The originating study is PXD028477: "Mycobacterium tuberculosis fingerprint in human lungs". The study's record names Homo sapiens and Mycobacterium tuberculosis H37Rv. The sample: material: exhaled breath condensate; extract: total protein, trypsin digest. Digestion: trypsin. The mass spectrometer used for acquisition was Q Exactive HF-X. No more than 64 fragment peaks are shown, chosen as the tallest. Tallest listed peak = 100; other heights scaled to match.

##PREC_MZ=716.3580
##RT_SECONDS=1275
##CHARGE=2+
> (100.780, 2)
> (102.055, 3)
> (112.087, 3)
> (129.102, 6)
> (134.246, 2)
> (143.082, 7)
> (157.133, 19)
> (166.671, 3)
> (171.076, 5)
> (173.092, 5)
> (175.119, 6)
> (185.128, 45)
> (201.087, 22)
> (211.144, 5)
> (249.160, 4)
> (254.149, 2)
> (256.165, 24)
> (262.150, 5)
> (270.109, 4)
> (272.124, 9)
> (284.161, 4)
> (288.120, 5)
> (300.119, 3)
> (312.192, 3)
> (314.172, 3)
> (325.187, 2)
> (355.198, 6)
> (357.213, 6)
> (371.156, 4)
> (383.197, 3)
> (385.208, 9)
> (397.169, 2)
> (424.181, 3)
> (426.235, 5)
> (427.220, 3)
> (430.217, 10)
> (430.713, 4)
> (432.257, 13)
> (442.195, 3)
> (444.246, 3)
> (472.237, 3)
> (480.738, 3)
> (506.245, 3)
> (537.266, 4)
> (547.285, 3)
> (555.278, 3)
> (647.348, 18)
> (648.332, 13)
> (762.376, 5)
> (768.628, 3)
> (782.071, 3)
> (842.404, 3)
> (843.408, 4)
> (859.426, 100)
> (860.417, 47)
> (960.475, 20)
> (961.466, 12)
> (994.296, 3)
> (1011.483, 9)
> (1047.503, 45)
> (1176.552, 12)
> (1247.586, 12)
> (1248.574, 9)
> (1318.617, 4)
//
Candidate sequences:
- LAAESTPDTNGISR, 0.99
Modified residues: none | Chemical formula: C58H98N18O24 | Calculated mass: 1430.7001 Da | Precursor mass error: +0.9 ppm | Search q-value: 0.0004 | From protein: ESX-3 secretion system protein EccA3 (eccA3, P9WPI3) | Residues: 550-563
Fragment ions:
mz,ion
102.06,immonium E
112.09,immonium R-NH3
143.08,int(AA)
157.13,a2
173.09,int(AE-CO)
175.12,y1
185.13,b2
201.09,int(AE)
256.17,b3
262.15,y2
270.11,int(AES-H2O)
272.12,int(AAE)
288.12,int(AES)
357.21,a4
385.21,b4
430.22,y8 2+
432.26,y4
444.25,a5
472.24,b5
480.74,y9 2+
555.28,b6-H2O
647.35,y6
762.38,y7
842.40,y8-NH3
859.43,y8
960.48,y9
1047.50,y10
1176.55,y11
1247.59,y12
1318.62,y13